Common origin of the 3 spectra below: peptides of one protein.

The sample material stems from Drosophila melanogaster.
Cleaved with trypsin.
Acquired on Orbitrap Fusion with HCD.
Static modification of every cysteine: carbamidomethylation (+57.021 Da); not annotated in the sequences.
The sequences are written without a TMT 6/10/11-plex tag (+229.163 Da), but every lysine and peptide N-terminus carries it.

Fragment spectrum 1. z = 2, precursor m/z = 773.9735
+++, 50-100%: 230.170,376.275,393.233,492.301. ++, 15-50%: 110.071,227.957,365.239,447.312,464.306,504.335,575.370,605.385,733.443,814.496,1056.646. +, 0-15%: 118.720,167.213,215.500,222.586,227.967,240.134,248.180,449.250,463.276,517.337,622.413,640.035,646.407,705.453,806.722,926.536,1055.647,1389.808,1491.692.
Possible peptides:
* YVLQPAAAGAK, near certain, 99%
Assigned peaks:
| m/z | ion |
|---|---|
| 230.170 | whole tag |
| 393.233 | b1 |
| 492.301 | b2 |
| 376.275 | y1 |
| 814.496 | y7 |
| 605.385 | b3 |
| 733.443 | b4 |
| 504.335 | y3 |
| 365.239 | a1 |
| 447.312 | y2 |
| 575.370 | y4 |
| 464.306 | a2 |
| 646.407 | y5 |
| 705.453 | a4 |
| 1055.647 | y9 |
| 240.134 | int(PAA) |

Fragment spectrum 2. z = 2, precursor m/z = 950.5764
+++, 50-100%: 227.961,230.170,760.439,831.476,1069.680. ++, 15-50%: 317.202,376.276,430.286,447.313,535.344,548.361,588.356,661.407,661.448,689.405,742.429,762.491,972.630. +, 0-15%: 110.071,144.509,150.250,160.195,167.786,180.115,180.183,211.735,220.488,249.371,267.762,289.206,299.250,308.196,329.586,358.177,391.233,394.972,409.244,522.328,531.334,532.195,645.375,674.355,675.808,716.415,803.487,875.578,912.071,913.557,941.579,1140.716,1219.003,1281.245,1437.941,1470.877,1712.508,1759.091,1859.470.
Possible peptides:
* SITGTAAPPLTLTAK, near certain, 99%
Assigned peaks:
| m/z | ion |
|---|---|
| 1069.680 | y8 |
| 831.476 | b7 |
| 760.439 | b6 |
| 230.170 | whole tag |
| 317.202 | b1 |
| 689.405 | b5 |
| 972.630 | y7 |
| 535.344 | y8^2 |
| 661.407 | a5 |
| 762.491 | y5 |
| 548.361 | y3 |
| 376.276 | y1 |
| 430.286 | b2 |
| 447.313 | y2 |
| 588.356 | b4 |
| 742.429 | b6-H2O |
| 661.448 | y4 |
| 409.244 | int(PPLT) |
| 1470.877 | y13 |
| 1140.716 | y9 |
| 531.334 | b3 |
| 308.196 | int(PPL) |
| 289.206 | a1 |
| 522.328 | int(PPLTL) |
| 803.487 | a7 |
| 941.579 | p-H2O^2 |
| 875.578 | y6 |

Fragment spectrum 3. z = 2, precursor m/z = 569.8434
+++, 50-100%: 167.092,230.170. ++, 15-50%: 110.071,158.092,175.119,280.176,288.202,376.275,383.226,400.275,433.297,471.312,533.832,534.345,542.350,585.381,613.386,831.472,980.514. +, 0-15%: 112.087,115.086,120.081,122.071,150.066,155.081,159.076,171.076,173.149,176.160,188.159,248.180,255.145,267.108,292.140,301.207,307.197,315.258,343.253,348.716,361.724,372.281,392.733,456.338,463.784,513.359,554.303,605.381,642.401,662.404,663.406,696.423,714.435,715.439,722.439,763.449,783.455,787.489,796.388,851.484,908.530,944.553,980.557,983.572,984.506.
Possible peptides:
* LLEHELR, very likely, 95%
Assigned peaks:
| m/z | ion |
|---|---|
| 230.170 | whole tag |
| 110.071 | imm. H |
| 175.119 | y1 |
| 585.381 | b3 |
| 288.202 | y2 |
| 158.092 | y1-NH3 |
| 343.253 | b1 |
| 361.724 | b4^2 |
| 315.258 | a1 |
| 554.303 | y4 |
| 722.439 | b4 |
| 456.338 | b2 |
| 851.484 | b5 |
| 112.087 | imm. R-NH3 |

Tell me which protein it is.
ATPase family AAA domain-containing protein 3A homolog (bor, Q9VEX6).

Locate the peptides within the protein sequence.
LLEHELR (194-200), YVLQPAAAGAK (498-508), SITGTAAPPLTLTAK (588-602).

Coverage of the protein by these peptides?
Sequence coverage: 33/604 residues, 5%.